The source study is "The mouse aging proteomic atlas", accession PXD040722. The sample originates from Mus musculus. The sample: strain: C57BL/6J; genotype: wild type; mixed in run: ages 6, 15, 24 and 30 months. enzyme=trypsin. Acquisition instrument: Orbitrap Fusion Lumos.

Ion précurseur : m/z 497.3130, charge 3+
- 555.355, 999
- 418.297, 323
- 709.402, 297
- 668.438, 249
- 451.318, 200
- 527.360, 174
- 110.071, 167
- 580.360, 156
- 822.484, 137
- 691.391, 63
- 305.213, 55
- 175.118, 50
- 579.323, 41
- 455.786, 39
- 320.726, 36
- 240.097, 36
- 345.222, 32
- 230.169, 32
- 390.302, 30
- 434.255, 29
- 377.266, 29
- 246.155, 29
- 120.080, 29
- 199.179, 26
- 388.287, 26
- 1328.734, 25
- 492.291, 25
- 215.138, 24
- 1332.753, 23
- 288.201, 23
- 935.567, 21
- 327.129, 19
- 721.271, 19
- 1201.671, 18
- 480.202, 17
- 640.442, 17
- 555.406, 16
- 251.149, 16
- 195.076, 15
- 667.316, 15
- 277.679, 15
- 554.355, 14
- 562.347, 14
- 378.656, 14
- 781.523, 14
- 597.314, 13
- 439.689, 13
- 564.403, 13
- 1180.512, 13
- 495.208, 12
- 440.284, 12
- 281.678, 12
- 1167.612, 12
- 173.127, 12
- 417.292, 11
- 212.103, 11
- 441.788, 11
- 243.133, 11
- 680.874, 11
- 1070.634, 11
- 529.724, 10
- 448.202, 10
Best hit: [TMTpro]-LHLIEEK[TMTpro]
Reliability: low
Alternative assignments: [TMTpro]-LHILEEK[TMTpro] (very low); [TMTpro]-IHILEEK[TMTpro] (very low)
Fragment assignments for the leading candidate:
b2	555.36
b1	418.30
y3	709.40
b3	668.44
y1	451.32
a2	527.36
H immonium	110.07
y2	580.36
y4	822.48
y3-H2O	691.39
cleaved tag	305.21
b5²⁺	455.79
a1	390.30
internal IE-CO	215.14
y5	935.57
a3	640.44
internal HL	251.15
y2-H2O	562.35
b4	781.52
y2-H2O²⁺	281.68
internal IE	243.13